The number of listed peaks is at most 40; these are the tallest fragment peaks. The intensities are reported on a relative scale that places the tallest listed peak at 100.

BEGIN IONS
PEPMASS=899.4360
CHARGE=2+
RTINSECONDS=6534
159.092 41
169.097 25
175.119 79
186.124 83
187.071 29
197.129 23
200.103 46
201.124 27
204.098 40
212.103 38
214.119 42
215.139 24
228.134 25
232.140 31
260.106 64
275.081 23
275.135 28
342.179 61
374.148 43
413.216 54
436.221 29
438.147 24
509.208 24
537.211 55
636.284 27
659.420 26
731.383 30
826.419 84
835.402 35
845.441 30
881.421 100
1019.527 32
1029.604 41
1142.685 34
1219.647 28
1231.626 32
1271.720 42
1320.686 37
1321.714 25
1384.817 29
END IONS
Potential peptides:
  VC[Carbamidomethyl]NYVNW[Trp->Kynurenin]IQQTIAAN	less likely, 30%
  something unlisted	more likely than not, 70%
Matched peaks: 159.092 -> immonium W, 187.071 -> y2-NH3, 204.098 -> y2, 260.106 -> b2, 275.135 -> y3, 374.148 -> b3, 438.147 -> internal C[Carbamidomethyl]NY, 537.211 -> b4, 636.284 -> b5

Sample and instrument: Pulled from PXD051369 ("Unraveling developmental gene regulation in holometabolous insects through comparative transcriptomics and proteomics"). Sample origin: Bombyx mori. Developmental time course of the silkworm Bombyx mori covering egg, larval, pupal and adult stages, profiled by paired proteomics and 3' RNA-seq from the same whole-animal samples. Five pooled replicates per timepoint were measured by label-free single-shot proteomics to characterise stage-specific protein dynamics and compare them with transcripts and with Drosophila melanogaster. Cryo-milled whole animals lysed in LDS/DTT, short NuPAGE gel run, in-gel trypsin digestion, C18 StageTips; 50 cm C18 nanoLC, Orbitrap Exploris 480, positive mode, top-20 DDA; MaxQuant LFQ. Sample details: material: whole animal; time: egg, freshly laid (white); stage: egg. The peptides come from proteins digested with trypsin. MS instrument: Orbitrap Exploris 480 | fragmentation: HCD.